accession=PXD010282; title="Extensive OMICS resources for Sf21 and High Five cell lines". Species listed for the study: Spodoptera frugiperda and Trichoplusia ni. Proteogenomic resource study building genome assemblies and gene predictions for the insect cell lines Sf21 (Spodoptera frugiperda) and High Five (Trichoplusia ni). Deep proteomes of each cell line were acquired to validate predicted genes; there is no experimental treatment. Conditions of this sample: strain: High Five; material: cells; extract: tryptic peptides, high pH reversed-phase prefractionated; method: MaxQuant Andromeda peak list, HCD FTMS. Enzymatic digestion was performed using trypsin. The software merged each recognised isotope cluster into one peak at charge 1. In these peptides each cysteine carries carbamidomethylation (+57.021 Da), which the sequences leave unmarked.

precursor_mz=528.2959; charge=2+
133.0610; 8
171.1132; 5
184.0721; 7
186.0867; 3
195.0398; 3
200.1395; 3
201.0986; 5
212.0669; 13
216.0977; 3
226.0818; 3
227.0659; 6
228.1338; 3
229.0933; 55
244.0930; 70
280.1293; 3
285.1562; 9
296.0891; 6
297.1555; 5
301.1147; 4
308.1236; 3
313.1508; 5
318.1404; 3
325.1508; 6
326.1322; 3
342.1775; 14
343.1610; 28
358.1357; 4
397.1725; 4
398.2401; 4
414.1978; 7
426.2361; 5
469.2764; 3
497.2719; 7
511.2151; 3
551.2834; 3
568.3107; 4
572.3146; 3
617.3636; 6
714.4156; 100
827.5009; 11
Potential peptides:
#1 NNIPTNLAAK [0.90]
PTMs: none
Formula: C45H78N14O15
Intensity explained: 55%
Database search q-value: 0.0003
Stretches of unproven order: T5-K10
Assignments:
* 200.1395 = y2-H2O
* 201.0986 = a2
* 212.0669 = b2-NH3
* 216.0977 = internal TN
* 228.1338 = internal NI
* 229.0933 = b2
* 313.1508 = internal PTN
* 325.1508 = b3-NH3
* 342.1775 = b3
* 426.2361 = internal NIPT
* 497.2719 = internal PTNLA
* 568.3107 = internal PTNLAA
* 617.3636 = y6
* 714.4156 = y7
* 827.5009 = y8